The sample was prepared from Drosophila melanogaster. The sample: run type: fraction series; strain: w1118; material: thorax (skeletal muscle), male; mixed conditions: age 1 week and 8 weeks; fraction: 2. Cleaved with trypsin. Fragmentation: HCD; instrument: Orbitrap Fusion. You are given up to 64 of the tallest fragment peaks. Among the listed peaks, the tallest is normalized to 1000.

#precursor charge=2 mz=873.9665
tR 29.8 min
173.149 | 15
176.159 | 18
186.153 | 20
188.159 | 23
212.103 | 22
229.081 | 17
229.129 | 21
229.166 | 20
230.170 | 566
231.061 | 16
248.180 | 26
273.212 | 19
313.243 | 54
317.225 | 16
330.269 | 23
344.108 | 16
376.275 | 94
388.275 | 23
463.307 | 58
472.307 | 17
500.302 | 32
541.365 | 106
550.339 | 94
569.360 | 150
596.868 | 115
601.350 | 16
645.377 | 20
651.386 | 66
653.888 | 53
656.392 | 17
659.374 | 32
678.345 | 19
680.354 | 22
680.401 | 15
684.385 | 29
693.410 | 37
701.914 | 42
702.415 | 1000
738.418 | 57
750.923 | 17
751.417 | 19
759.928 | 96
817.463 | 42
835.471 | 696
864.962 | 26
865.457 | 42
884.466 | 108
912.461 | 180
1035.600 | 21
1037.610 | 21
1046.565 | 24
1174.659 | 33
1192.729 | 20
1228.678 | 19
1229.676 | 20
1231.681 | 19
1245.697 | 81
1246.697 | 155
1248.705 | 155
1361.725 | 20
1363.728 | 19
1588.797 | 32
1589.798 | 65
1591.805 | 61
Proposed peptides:
1) (ac)-ADDPNK(tmt)PSTSSK(tmt) - 99%
Modifications: acetylation on the N-terminus, a TMT 6/10/11-plex tag on K6 and a TMT 6/10/11-plex tag on K12
Precursor error: -1.0 ppm
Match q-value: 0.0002
From protein: RE31204p (Dmel\CG30094, Q7JR99)
Order not fixed by the main ion series: A1-D2
Fragment ions: y1+ = 376.275; y2+ = 463.307; y3+ = 550.339; y4+ = 651.386; y5+ = 738.418; y6+ = 835.471; y7+ = 1192.729; y7++ = 596.868; y8++ = 653.888; y9++ = 702.415; y10++ = 759.928; b2+ = 229.081; b3+ = 344.108; b6+ = 912.461; y6-H2O+ = 817.463; y8-NH3++ = 645.377; y9-H2O++ = 693.410; y10-H2O++ = 750.923; y10-NH3++ = 751.417; a6+ = 884.466; parent-H2O++ = 864.962; parent-NH3++ = 865.457; int. PN = 212.103; int. DD = 231.061; int. NK(tmt) = 472.307; int. PNK(tmt) = 569.360; int. NK(tmt)PS = 656.392; int. DPNK(tmt) = 684.385; intact tag = 230.170